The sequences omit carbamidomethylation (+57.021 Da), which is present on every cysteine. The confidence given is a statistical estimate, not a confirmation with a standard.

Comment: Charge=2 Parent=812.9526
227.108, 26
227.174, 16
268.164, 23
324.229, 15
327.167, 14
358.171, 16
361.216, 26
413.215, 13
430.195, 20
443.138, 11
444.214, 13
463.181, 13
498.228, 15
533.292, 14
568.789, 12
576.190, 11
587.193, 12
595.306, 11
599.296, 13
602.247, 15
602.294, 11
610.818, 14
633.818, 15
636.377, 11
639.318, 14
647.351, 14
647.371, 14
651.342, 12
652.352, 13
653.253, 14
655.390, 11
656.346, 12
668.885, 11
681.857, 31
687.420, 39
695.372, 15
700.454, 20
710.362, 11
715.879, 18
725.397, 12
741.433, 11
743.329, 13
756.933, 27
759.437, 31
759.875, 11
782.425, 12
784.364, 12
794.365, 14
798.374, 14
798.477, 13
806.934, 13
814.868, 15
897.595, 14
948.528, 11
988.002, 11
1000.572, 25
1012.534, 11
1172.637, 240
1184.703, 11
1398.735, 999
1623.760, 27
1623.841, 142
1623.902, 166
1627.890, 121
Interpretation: IIPEPQM[+15.9949]LINVVSR, probability 0.80
Observed mass: 1623.891 Da
Annotated peaks: 227.174 = b2; 324.229 = b3; 361.216 = y3; 651.342 = y11++; 687.420 = y6; 1172.637 = y10; 1398.735 = y12

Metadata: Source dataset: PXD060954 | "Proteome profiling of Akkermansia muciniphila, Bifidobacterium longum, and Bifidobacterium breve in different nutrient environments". The sample was taken from Akkermansia muciniphila ATCC BAA-835. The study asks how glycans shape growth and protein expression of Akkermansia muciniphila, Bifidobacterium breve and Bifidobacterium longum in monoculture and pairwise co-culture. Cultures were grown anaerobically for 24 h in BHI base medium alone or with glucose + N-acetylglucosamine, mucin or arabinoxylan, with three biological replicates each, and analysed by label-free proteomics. Digestion: trypsin. Instrument = timsTOF Pro.